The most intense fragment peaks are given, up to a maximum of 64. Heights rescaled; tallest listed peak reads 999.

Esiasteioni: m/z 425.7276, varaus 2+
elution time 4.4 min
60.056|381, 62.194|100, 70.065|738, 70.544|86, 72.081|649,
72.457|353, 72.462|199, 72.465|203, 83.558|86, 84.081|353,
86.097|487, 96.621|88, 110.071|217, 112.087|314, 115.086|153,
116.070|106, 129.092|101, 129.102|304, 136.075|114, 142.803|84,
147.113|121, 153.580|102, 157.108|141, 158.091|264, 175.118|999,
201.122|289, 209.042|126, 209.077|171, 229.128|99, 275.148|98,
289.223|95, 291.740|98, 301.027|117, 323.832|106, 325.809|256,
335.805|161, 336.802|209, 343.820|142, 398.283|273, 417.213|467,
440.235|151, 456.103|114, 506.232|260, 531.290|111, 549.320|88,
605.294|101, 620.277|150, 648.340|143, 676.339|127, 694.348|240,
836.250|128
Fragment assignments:
| m/z | ion |
|---|---|
| 175.118 | y1 +R |
| 531.290 | y5 |
| 694.348 | y6 +Y |
| 506.232 | b4 |
| 605.294 | b5 +V |
| 676.339 | b6 +A |
| 157.108 | y1-H2O |
| 158.091 | y1-NH3 |
| 229.128 | y2-NH3 |
| 648.340 | a6 |
| 417.213 | precursor-NH3++ |
| 72.081 | Imm-V |
| 112.087 | Imm-R-NH3 |
| 136.075 | Imm-Y |
Candidate sequences:
* RYGEVAR [99%]
Chemical formula: C36H59N13O11; Explained intensity: 36%; Cleavages seen: 5 of 6; Source protein: sulfate adenylyltransferase (cysNC, A0A0K2G723); Protein's organism: Nitrospira moscoviensis; Order not fixed by the main ion series: G3-E4

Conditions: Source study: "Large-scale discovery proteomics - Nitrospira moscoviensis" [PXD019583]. Material from Nitrospira moscoviensis was analysed. Recorded for this sample: run type: fraction series; strain: M-1; genome: NZ_CP011801.1; material: cells; medium: NOB mineral salts medium with nitrite; setting: membrane bioreactor, steady state; extract: soluble protein fraction, high pH reversed-phase fractionated; fraction: high pH fraction 8. Proteins were subjected to digestion with trypsin. The measurements were made on Q Exactive.